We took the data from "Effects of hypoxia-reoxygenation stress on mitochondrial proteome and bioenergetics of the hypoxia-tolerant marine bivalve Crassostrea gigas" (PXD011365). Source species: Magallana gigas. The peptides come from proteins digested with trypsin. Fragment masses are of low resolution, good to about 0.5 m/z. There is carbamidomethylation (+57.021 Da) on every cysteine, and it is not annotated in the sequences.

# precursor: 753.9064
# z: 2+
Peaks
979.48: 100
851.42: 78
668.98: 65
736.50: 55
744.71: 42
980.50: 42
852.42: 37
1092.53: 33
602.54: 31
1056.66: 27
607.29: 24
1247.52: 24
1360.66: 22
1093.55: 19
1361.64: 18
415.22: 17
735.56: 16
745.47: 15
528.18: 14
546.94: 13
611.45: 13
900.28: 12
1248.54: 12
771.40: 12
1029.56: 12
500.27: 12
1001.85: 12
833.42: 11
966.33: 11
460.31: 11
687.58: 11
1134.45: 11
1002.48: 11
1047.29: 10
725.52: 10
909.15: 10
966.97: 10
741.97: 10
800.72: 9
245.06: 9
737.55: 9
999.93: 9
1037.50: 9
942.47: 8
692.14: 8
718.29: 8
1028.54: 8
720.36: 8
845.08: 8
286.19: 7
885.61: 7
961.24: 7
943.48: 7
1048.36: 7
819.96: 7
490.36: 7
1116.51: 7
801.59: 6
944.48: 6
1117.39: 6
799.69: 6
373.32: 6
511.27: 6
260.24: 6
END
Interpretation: GLDEIKDEFSLLK [very strong, 99%]
Modifications: none
Chemical formula: C68H111N15O23
Error: +0.3 ppm
Intensity explained: 70%
Peaks accounted for: 260.24 y2 | 373.32 y3 | 460.31 y4 | 607.29 y5 | 736.50 y6 | 851.42 y7 | 979.48 y8 | 490.36 y8²⁺ | 1092.53 y9 | 546.94 y9²⁺ | 611.45 y10²⁺ | 668.98 y11²⁺ | 725.52 y12²⁺ | 286.19 b3 | 415.22 b4 | 528.18 b5 | 771.40 b7 | 900.28 b8 | 1134.45 b10 | 1247.52 b11 | 1360.66 b12 | 833.42 y7-H2O | 511.27 b5-NH3 | 1116.51 b10-H2O | 500.27 a5 | 744.71 precursor-H2O²⁺ | 737.55 y6 M+1 | 852.42 y7 M+1 | 980.50 y8 M+1 | 1093.55 y9 M+1 | 1248.54 b11 M+1 | 1361.64 b12 M+1